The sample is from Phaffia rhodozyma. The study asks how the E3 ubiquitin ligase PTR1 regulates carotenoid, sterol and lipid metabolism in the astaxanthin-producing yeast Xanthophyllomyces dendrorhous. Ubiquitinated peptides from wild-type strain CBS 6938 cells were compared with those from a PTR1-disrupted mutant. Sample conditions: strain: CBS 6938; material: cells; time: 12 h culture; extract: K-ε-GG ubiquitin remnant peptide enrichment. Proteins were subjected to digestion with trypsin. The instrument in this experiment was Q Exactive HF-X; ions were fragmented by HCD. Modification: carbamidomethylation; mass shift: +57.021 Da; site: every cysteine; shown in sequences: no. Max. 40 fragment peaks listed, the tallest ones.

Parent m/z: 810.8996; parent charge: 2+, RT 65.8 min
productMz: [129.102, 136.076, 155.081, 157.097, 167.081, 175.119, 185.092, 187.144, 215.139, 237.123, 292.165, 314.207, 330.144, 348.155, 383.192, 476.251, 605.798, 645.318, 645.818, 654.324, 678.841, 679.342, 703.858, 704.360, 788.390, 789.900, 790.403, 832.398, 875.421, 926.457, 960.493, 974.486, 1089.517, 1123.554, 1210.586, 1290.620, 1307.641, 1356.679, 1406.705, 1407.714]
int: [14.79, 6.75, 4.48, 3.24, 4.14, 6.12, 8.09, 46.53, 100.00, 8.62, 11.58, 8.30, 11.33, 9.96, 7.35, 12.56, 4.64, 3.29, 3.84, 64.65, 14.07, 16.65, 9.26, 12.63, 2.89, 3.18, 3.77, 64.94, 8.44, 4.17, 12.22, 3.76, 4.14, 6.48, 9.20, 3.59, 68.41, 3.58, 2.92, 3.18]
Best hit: TYPGLDVSEEAGQVR
Probability: 0.90
Runners-up: nothing close
Theoretical neutral mass: 1619.7791 Da | Precursor mass error: +3.4 ppm | Explained intensity: 13% | Organism: Phaffia rhodozyma | Observed mass: 1619.785 Da | Order taken from the database: T1-Y2, P3-L5, E9-V14
Annotated peaks: y1 at 175.119; y7 at 788.390; y8 at 875.421; y9 at 974.486; y10 at 1089.517; y13 at 1356.679; y13++ at 678.841; a2 at 237.123; imm(Y) at 136.076; y13++ 13C at 679.342